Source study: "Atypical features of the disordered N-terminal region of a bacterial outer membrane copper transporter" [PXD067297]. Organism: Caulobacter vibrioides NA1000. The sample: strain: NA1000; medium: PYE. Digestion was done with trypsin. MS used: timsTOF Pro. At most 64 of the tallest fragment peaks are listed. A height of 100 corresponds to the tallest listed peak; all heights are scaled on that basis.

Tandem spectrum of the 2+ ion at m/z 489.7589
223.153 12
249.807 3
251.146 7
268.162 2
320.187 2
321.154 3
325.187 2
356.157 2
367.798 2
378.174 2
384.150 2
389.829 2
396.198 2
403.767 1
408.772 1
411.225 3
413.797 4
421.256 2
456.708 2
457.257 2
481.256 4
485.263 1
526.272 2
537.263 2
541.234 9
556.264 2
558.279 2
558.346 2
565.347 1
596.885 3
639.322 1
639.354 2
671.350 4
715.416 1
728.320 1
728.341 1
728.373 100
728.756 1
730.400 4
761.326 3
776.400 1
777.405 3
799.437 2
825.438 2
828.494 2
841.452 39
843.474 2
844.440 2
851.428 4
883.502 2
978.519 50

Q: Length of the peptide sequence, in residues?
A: 8 residues.

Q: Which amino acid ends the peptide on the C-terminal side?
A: Arginine (R)

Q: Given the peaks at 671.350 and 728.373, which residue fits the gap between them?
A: Gap 57.023: glycine (G), residue mass 57.021.

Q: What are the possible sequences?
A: HIGIYGYR (almost certain)

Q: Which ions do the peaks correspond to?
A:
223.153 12 a2
249.807 3 unknown
251.146 7 b2
268.162 2 unknown
320.187 2 unknown
321.154 3 y2-NH3
325.187 2 unknown
356.157 2 unknown
367.798 2 unknown
378.174 2 y3-NH3
384.150 2 unknown
389.829 2 unknown
396.198 2 unknown
403.767 1 unknown
408.772 1 unknown
411.225 3 unknown
413.797 4 unknown
421.256 2 b4
456.708 2 unknown
457.257 2 unknown
481.256 4 prec-NH3++
485.263 1 unknown
526.272 2 unknown
537.263 2 unknown
541.234 9 y4-NH3
556.264 2 unknown
558.279 2 unknown
558.346 2 unknown
565.347 1 unknown
596.885 3 unknown
639.322 1 unknown
639.354 2 unknown
671.350 4 y5
715.416 1 unknown
728.320 1 unknown
728.341 1 unknown
728.373 100 y6
728.756 1 unknown
730.400 4 unknown
761.326 3 unknown
776.400 1 unknown
777.405 3 unknown
799.437 2 unknown
825.438 2 unknown
828.494 2 unknown
841.452 39 y7
843.474 2 unknown
844.440 2 unknown
851.428 4 unknown
883.502 2 unknown
978.519 50 prec

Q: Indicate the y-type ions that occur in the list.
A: y5, y6 and y7.

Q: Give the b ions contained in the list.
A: b2 and b4.

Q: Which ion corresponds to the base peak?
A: The signal at m/z 728.373 corresponds to y6, namely the last 6 residues (GIYGYR), charge 1+.

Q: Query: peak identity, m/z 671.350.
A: Assignment for m/z 671.350: y5, i.e. the last 5 residues (IYGYR), charge 1+.